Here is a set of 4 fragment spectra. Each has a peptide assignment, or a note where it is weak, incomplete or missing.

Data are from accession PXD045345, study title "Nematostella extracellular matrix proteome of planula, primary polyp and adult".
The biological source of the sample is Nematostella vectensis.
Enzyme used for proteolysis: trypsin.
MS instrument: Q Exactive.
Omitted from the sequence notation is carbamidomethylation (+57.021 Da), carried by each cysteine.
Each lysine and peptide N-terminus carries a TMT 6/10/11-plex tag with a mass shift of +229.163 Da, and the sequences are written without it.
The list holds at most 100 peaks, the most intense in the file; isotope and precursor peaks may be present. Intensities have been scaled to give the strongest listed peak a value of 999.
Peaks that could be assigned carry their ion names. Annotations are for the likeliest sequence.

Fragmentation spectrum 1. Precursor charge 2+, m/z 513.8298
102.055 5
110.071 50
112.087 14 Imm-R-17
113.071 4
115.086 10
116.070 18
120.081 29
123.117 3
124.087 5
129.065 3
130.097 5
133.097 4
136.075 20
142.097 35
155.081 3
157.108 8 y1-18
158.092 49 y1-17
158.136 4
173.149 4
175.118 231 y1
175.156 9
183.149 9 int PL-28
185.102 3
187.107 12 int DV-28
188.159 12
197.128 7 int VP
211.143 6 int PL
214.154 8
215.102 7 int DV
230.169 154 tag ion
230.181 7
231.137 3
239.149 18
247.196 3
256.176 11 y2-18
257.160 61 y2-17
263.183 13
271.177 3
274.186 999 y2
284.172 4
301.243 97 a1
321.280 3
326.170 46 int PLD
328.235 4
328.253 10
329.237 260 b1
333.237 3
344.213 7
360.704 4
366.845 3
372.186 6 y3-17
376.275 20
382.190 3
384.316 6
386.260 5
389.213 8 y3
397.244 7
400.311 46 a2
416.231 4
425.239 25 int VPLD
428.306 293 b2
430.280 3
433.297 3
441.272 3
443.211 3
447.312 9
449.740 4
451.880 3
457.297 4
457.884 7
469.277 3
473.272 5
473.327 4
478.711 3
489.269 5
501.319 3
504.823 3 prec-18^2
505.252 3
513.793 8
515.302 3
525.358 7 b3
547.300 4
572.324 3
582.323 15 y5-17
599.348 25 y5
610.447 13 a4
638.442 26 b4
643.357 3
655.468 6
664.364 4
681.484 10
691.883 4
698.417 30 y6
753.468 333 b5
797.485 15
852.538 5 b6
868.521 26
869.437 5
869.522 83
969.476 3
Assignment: VVPLDVR
Reliability: 80%

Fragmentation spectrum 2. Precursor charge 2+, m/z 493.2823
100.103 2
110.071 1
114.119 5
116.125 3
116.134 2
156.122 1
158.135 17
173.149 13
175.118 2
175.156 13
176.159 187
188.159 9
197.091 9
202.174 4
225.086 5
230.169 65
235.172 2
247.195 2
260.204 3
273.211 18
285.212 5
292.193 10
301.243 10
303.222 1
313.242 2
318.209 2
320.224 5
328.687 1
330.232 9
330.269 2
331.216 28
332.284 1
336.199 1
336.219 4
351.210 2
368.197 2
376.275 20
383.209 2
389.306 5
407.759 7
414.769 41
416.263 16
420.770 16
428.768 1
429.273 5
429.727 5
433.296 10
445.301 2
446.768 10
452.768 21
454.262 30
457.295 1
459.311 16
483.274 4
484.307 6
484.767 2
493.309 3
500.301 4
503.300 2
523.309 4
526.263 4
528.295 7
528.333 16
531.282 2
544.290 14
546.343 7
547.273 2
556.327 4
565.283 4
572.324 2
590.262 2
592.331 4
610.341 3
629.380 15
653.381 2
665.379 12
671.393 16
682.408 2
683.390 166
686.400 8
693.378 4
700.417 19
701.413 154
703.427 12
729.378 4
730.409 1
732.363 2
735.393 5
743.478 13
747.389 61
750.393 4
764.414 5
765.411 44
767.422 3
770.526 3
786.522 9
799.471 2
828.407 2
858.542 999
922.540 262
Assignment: unassigned

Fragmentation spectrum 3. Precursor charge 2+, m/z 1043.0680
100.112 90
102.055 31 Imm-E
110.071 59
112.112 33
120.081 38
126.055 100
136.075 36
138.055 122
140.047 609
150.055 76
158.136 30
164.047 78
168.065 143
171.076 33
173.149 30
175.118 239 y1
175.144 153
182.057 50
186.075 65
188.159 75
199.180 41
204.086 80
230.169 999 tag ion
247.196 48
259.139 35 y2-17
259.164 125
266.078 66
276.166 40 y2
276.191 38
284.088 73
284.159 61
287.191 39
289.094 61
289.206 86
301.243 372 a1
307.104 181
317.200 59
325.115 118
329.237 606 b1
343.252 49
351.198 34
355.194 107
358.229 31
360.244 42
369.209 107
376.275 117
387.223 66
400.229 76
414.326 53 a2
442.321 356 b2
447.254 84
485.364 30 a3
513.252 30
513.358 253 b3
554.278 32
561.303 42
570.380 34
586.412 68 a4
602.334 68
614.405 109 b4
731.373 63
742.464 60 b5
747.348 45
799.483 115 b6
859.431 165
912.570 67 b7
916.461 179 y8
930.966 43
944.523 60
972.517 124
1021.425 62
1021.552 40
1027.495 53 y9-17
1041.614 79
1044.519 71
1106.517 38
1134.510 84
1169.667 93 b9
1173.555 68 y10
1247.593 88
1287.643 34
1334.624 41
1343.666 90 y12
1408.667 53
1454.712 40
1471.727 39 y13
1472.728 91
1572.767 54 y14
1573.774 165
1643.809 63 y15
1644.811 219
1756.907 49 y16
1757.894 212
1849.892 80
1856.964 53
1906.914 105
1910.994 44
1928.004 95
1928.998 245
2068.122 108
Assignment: VIATQGLEQPSGNWVTR
Reliability: 99%
Mass error: -0.1 ppm
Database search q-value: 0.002
Stretches of unproven order: E8-Q9, P10-V15

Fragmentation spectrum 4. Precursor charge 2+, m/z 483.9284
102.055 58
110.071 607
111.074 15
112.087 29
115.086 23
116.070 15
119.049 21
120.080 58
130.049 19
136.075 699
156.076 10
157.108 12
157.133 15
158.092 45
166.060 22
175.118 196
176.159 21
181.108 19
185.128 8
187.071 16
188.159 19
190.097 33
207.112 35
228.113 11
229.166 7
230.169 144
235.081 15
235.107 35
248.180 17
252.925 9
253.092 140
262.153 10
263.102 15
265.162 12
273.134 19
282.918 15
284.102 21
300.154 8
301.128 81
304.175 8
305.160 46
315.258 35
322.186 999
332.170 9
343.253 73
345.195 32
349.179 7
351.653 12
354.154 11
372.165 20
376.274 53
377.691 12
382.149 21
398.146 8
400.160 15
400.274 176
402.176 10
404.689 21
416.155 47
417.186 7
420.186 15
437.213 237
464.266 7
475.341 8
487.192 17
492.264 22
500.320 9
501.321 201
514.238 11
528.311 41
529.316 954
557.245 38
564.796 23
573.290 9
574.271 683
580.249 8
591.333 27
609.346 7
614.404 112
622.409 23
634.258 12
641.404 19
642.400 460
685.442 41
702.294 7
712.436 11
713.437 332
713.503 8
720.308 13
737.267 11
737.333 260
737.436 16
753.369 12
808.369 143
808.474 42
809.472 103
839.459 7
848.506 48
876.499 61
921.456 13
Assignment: unidentified